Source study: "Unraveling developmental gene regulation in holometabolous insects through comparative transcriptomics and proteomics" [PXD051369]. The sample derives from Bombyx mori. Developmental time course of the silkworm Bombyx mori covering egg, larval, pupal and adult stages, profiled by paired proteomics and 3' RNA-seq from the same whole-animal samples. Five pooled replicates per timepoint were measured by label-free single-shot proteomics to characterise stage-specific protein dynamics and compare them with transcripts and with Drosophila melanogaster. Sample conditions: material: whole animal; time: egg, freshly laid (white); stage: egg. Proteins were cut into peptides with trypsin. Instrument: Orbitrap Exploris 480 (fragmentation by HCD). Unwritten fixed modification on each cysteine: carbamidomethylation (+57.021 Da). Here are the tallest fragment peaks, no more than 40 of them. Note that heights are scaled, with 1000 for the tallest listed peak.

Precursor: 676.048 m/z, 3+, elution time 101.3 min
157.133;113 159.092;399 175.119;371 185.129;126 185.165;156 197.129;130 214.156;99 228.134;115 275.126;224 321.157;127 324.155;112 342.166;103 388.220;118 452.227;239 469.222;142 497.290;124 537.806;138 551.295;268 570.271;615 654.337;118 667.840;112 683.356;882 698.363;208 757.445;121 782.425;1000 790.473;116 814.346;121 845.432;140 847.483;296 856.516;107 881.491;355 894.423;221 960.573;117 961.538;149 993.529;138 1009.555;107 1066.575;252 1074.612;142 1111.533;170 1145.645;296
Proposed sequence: IALQHNLGLGGAVVITMYR
Match confidence: 0.99
Also possible: -
Share of listed intensity explained: 58%
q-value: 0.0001
Precursor neutral mass: 2025.122 Da
Peak assignments:
157.13 → a2
175.12 → y1
185.13 → b2
228.13 → int(NL)
321.16 → y2-NH3
469.22 → y3
537.81 → b11++
570.27 → y4
683.36 → y5
782.43 → y6
847.48 → b8
881.49 → y7
960.57 → b9
1009.56 → y9
1066.58 → y10
1074.61 → b11
1145.65 → b12